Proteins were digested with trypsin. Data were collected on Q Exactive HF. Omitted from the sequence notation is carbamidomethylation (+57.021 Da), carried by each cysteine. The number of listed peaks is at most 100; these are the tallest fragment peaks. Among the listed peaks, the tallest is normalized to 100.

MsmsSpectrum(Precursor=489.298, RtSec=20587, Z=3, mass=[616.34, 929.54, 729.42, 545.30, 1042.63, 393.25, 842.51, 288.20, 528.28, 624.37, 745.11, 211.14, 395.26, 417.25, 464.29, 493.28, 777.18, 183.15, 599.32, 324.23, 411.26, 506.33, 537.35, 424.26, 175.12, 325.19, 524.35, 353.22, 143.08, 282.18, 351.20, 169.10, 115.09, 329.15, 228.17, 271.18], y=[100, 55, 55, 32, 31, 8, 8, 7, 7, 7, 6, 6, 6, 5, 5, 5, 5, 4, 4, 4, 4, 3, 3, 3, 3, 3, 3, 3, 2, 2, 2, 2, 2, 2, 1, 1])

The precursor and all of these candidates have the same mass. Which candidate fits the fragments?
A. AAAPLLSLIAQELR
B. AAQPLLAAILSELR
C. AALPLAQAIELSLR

Candidate A: AAAPLLSLIAQELR.

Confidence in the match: 0.99
Peak labels:
616.34 y5
929.54 y8
729.42 y6
545.30 y4
1042.63 y9
842.51 y7
288.20 y2
528.28 y4-NH3
624.37 b7
211.14 int. PL
395.26 int. APLL
417.25 y3
183.15 int. PL-CO
599.32 y5-NH3
324.23 int. PLL
411.26 int. PLLS
537.35 b6
424.26 b5
175.12 y1
524.35 int. PLLSL
353.22 int. AAPL
143.08 b2
282.18 int. APL
169.10 int. AP
115.09 a2
329.15 int. AQE
271.18 y2-NH3